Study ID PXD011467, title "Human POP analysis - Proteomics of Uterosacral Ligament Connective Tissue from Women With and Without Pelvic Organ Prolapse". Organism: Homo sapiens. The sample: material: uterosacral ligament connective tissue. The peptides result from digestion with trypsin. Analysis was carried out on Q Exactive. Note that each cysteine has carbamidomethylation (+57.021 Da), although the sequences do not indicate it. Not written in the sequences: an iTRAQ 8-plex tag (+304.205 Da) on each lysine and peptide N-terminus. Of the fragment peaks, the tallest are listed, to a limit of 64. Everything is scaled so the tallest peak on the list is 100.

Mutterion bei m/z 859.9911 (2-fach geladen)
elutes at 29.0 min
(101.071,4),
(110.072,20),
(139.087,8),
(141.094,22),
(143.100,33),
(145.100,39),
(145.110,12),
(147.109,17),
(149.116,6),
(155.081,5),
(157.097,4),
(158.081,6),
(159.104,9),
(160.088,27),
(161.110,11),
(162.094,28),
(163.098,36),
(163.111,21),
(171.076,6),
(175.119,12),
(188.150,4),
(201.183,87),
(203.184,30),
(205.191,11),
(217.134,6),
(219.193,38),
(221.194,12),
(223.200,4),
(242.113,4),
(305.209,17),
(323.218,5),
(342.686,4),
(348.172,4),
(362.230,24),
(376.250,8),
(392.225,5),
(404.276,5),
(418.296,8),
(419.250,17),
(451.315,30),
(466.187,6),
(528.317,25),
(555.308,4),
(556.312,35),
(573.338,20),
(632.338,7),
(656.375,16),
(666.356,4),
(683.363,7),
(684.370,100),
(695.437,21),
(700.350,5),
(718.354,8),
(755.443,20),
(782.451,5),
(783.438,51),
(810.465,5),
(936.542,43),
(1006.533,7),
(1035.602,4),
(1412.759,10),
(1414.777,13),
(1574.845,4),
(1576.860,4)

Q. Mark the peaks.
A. y1 +K (451.315) | y3 +PF (695.437) | y6 +PGS (936.542) | y7 +V (1035.602) | b1 +G (362.230) | b2 +G (419.250) | b3 +H (556.312) | b4 +Q (684.370) | b5 +V (783.438) | b5^2 (392.225) | y8-H2O^2 (573.338) | b4-H2O (666.356) | b8-H2O (1006.533) | a3 (528.317) | a4 (656.375) | a5 (755.443) | int. PGS (242.113) | immonium Q (101.071) | immonium H (110.072) | tag ion (305.209)

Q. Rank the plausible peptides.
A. GGHQVPGSPFK
Assignment confidence: very strong

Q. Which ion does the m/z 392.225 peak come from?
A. At m/z 392.225: b5^2, corresponding to the first 5 residues (GGHQV), charge 2+.